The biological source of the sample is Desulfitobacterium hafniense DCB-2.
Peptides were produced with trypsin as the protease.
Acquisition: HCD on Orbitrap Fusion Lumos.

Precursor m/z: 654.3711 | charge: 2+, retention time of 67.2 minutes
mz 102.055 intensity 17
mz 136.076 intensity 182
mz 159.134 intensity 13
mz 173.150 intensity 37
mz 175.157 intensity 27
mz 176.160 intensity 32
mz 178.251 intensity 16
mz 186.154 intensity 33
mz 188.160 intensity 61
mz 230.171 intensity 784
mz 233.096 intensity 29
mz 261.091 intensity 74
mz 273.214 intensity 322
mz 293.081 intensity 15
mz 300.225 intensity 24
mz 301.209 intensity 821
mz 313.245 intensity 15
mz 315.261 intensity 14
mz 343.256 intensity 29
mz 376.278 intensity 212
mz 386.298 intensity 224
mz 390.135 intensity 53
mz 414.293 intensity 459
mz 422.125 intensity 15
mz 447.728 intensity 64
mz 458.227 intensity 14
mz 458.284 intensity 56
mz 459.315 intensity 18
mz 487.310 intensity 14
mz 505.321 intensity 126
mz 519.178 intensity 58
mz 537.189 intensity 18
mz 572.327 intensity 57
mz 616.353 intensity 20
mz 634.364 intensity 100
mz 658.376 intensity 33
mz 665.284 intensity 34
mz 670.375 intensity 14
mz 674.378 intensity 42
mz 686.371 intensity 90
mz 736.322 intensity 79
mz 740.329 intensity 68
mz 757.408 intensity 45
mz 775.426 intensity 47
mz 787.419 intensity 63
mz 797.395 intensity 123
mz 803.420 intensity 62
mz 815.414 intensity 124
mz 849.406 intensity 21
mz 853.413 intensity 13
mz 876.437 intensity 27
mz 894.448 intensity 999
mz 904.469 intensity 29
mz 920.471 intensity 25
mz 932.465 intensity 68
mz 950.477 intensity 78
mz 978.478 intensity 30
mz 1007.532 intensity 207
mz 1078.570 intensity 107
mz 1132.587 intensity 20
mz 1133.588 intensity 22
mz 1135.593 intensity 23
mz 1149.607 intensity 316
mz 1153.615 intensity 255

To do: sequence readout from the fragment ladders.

Precursor: m/z 654.3711; charge: 2+; neutral mass: 1306.728 Da.

y ions, from the C-terminus, starting at water plus a proton (19.018):
y1 376.278: +357.260 = K(+229.16)
y2 505.321: +129.043 = E
y3 634.364: +129.043 = E
y4 797.395: +163.031 = M(+31.99)
y5 894.448: +97.053 = P
y6 1007.532: +113.084 = L/I
From the last y ion to the intact peptide (MH+): 300.20 = A with the terminal +229.16

Start at 1.007 (a proton) and follow the b series from the N-terminus:
b1 301.209: +300.202 = A with the terminal +229.16
b2 414.293: +113.084 = L/I
b4 674.378: +260.085 = perhaps E + M (order unknown)
b5 803.420: +129.042 = E
b6 932.465: +129.045 = E
Beyond the last b ion, up to the whole peptide (MH+, less water): 357.26 = K(+229.16)

Answer: the peptide is [TMT6plex]-ALPM[Dioxidation]EEK[TMT6plex], with calculated mass 1306.721 Da. Note that the steps do not separate L from I.

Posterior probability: 90%
Labelled peaks:
ion	m/z
y1	376.278
y2	505.321
y3	634.364
y4	797.395
y5	894.448
y5++	447.728
y6	1007.532
b1	301.209
b2	414.293
b4	674.378
b5	803.420
b6	932.465
y2-H2O	487.310
y3-H2O	616.353
y5-H2O	876.437
a1	273.214
a2	386.298
a5	775.426
a6	904.469
PM[Dioxidation]-CO internal	233.096
PM[Dioxidation] internal	261.091
M[Dioxidation]E internal	293.081
PM[Dioxidation]E internal	390.135
M[Dioxidation]EE internal	422.125
PM[Dioxidation]EE internal	519.178
imm(E)	102.055
cleaved tag	230.171